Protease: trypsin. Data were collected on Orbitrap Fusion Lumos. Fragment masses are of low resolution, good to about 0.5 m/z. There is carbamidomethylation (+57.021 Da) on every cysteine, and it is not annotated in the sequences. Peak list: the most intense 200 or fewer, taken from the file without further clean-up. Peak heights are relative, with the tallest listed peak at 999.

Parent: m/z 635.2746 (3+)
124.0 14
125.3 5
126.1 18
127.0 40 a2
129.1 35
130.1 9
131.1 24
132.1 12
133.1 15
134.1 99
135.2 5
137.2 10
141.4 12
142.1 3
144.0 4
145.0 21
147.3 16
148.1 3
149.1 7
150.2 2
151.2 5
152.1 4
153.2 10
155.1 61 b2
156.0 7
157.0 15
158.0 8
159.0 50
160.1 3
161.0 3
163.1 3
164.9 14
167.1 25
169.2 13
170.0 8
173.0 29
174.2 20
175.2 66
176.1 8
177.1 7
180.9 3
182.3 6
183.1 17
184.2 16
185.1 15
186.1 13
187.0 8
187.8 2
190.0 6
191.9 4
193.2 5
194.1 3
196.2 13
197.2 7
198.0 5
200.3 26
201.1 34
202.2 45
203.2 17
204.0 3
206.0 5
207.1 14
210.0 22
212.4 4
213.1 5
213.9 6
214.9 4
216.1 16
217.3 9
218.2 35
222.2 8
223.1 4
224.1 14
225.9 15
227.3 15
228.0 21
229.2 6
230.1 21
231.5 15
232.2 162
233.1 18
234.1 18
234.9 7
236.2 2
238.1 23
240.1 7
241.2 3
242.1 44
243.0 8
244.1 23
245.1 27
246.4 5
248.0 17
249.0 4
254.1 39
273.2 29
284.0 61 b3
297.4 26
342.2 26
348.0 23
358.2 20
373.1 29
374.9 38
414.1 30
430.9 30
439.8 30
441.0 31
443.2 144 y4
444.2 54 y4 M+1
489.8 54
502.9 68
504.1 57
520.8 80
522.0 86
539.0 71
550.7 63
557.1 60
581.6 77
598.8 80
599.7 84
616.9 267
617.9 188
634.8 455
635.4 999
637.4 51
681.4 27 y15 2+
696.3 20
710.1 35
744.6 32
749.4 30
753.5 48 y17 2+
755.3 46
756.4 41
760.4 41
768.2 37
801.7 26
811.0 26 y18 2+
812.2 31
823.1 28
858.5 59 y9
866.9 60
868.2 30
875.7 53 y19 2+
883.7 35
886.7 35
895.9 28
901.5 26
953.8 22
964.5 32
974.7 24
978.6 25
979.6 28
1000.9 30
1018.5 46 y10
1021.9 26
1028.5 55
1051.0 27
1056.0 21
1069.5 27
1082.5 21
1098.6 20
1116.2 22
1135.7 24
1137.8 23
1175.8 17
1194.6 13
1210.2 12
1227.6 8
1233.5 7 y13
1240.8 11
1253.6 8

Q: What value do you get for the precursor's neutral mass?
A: The expression (m/z − 1.00728) × 3 evaluates to 1902.802 Da.

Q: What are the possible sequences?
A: GPEDSGAGGTGCGGADDPAKK (0.98)

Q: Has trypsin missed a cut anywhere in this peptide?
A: 1 skipped, after K20.

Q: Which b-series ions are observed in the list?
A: b2 and b3.

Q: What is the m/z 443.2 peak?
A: The ion y4 accounts for m/z 443.2: the last 4 residues (PAKK), charge 1+.

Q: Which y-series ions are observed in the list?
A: y4, y9, y10, y13, y15, y17, y18 and y19.